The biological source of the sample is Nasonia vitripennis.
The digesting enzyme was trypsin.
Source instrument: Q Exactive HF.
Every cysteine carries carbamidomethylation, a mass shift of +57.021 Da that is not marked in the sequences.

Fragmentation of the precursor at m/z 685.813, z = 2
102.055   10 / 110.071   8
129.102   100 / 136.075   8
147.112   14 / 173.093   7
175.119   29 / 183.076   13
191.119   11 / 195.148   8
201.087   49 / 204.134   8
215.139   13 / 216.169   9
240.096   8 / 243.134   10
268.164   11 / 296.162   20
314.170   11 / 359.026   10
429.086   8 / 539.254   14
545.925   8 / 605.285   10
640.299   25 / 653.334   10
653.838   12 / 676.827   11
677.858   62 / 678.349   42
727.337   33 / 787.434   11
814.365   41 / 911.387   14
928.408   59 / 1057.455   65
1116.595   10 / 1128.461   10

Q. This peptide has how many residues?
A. 12 residues in total.

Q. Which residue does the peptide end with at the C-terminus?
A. Arginine, i.e. R.

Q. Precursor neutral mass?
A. Neutral mass: 1369.611 Da; formula: (m/z − 1.00728) × 2.

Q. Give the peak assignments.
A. y1 +R (175.119), y4 +YNS (539.254), y5 +T (640.299), y6 +S (727.337), y7 +S (814.365), y8 +N (928.408), y9 +E (1057.455), b2 +EA (201.087), b3 +I (314.170), y8-NH3 (911.387), b2-H2O (183.076), b3-H2O (296.162), a1 (102.055), a2 (173.093), IE-CO internal (215.139), IE internal (243.134), Y immonium (136.075)

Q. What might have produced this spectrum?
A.
  EAIENSSTYNSR, probability 0.99

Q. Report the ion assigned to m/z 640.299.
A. That's y5 at m/z 640.299, in other words the last 5 residues (TYNSR), charge 1+.

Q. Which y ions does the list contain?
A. y1, y4, y5, y6, y7, y8 and y9.